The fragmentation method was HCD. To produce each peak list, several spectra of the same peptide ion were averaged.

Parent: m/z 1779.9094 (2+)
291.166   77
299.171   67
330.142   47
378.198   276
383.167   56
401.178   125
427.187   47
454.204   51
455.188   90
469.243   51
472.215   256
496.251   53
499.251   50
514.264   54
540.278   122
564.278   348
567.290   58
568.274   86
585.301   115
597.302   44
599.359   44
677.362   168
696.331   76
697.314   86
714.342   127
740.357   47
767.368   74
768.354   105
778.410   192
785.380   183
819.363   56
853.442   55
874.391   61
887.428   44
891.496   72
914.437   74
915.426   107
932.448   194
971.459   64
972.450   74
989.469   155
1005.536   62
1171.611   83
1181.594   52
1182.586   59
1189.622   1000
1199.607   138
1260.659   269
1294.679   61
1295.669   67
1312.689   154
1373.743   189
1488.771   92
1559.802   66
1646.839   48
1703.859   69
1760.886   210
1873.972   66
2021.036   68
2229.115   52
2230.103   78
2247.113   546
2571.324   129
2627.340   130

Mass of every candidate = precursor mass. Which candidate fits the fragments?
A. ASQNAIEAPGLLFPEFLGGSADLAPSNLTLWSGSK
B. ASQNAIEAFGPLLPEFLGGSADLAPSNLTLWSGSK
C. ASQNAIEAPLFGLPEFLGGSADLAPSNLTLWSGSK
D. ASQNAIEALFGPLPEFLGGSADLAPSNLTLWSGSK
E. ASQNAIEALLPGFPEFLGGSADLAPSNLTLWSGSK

The answer is B, ASQNAIEAFGPLLPEFLGGSADLAPSNLTLWSGSK. The number of matched b and y ions is 24 for A, 27 for B, 25 for C, 25 for D and 24 for E.

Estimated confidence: very high, 99%
Fragment annotation:
* 291.17 = y3
* 378.20 = y4
* 564.28 = y5
* 677.36 = y6
* 778.41 = y7
* 891.50 = y8
* 1005.54 = y9
* 1189.62 = y11
* 1260.66 = y12
* 1373.74 = y13
* 1488.77 = y14
* 1559.80 = y15
* 1646.84 = y16
* 1703.86 = y17
* 1760.89 = y18
* 1873.97 = y19
* 2021.04 = y20
* 2247.11 = y22
* 401.18 = b4
* 472.22 = b5
* 585.30 = b6
* 714.34 = b7
* 785.38 = b8
* 932.45 = b9
* 989.47 = b10
* 1199.61 = b12
* 1312.69 = b13
* 1171.61 = y11-H2O
* 2229.12 = y22-H2O
* 2230.10 = y22-NH3
* 383.17 = b4-H2O
* 454.20 = b5-H2O
* 455.19 = b5-NH3
* 567.29 = b6-H2O
* 568.27 = b6-NH3
* 696.33 = b7-H2O
* 697.31 = b7-NH3
* 767.37 = b8-H2O
* 768.35 = b8-NH3
* 914.44 = b9-H2O
* 915.43 = b9-NH3
* 971.46 = b10-H2O
* 972.45 = b10-NH3
* 1181.59 = b12-H2O
* 1182.59 = b12-NH3
* 1294.68 = b13-H2O
* 1295.67 = b13-NH3
* 299.17 = internal NAI
* 330.14 = internal SQN